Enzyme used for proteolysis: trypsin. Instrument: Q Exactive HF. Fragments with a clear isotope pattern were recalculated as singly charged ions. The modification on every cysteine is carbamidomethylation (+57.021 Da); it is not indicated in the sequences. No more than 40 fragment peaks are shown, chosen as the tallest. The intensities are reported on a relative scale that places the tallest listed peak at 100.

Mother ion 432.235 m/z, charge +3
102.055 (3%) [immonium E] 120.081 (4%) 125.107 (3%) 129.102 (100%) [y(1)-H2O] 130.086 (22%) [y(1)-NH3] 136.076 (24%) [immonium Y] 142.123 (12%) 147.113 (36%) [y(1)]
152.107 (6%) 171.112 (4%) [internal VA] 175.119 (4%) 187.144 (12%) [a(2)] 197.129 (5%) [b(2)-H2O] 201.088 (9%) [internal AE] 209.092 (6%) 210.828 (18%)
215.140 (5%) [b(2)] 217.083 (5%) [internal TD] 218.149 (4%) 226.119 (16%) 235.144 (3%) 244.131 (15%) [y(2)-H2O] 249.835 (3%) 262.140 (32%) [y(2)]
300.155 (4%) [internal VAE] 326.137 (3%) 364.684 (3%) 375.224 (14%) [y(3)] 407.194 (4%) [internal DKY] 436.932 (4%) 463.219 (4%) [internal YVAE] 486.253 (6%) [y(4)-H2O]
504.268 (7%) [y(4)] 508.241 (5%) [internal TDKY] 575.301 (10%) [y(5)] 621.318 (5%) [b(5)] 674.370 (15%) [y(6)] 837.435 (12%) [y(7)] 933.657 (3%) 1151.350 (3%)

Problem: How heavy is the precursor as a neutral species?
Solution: From (m/z − 1.00728) × 3 we get 1293.683 Da.

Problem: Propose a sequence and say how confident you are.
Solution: LTDKYVAEIDK
Match confidence: high, 99%
Alternatives: nothing close

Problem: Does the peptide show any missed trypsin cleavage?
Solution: 1 (after K4).